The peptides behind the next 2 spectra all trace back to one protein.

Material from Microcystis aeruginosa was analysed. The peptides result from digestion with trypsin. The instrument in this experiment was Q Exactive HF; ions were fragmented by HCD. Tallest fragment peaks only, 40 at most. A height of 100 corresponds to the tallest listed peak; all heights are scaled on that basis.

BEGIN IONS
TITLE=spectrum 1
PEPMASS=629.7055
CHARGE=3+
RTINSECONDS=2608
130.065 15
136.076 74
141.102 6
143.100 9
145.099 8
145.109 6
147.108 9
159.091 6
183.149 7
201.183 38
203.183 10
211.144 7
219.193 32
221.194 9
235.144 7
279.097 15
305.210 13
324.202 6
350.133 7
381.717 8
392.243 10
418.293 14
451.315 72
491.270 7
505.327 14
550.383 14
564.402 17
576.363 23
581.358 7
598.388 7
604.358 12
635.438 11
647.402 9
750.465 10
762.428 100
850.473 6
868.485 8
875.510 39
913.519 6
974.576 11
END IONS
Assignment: [iTRAQ8plex]-SLAAN[Deamidated]IVYDALK[iTRAQ8plex] (99%)
What each peak is:
- 136.076: imm(Y)
- 279.097: int YD
- 305.210: cleaved tag
- 350.133: int YDA
- 392.243: b1
- 451.315: y1
- 505.327: b2
- 564.402: y2
- 576.363: b3
- 635.438: y3
- 647.402: b4
- 750.465: y4
- 762.428: b5
- 875.510: b6
- 913.519: y5
- 974.576: b7

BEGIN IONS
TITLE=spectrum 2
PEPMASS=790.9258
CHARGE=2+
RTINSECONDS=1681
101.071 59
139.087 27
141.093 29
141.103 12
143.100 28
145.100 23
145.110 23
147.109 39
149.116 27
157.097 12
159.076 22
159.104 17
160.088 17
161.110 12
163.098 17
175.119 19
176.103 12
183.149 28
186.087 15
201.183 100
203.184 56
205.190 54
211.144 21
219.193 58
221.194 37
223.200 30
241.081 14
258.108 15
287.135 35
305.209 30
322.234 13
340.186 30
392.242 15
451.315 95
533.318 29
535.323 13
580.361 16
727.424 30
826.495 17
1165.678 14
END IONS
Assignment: TGQEPLEVFEK[iTRAQ8plex] (99%)
What each peak is:
- 101.071: imm(Q)
- 159.076: b2
- 287.135: b3
- 451.315: y1
- 580.361: y2
- 727.424: y3
- 826.495: y4
- 1165.678: y7

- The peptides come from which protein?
  Small ribosomal subunit protein uS7 (rpsG, B0JSE2).

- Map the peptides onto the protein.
  SLAANIVYDALK (37-48), TGQEPLEVFEK (54-64).

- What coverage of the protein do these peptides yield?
  Residues covered: 23; residues in the protein: 156; coverage: 15%.